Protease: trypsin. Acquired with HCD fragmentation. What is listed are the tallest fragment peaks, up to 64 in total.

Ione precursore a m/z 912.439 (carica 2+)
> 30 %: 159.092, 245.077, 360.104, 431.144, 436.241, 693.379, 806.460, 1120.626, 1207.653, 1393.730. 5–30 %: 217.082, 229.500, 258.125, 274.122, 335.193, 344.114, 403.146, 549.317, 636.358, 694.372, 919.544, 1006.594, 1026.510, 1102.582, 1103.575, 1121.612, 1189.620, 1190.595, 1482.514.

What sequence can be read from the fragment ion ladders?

Neutral mass 1822.863 Da (precursor m/z 912.439, 2+).

y-ion series, C-terminus onward, starting at 19.018 (water plus a proton):
y 335.193: +316.175 = unidentified residues
y 436.241: +101.048 = T
y 549.317: +113.076 = L/I
y 636.358: +87.041 = S
y 693.379: +57.021 = G
y 806.460: +113.081 = L/I
y 919.544: +113.084 = L/I
y 1006.594: +87.050 = S
y 1120.626: +114.032 = N
y 1207.653: +87.027 = S
y 1393.730: +186.077 = W
Interval from the last y ion to the full peptide (MH+): 430.14 = unidentified residues

From the N-terminus, the b series, with one proton (1.007) as its origin:
b2 245.077: +244.070 = a gap consistent with D + E, or M(+15.99) + P
b3 360.104: +115.027 = D
b4 431.144: +71.040 = A

That gives [244.070]DAWSNSLLGSLT[316.175]; these steps do not settle the rest. Leu and Ile weigh the same, so both are written L.

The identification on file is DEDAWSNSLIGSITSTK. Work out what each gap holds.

- DE: calculated 244.070, observed 244.070
- STK: calculated 316.175, observed 316.175
Whole peptide: calculated 1822.858 Da, measured 1822.863.

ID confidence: very high
Fragment ions:
imm. W	159.092
a2	217.082
b2	245.077
internal AW	258.125
y3	335.193
b3	360.104
a4	403.146
b4	431.144
y4	436.241
y5	549.317
y6	636.358
y7	693.379
y8	806.460
y9	919.544
y10	1006.594
y11	1120.626
y12	1207.653
y13	1393.730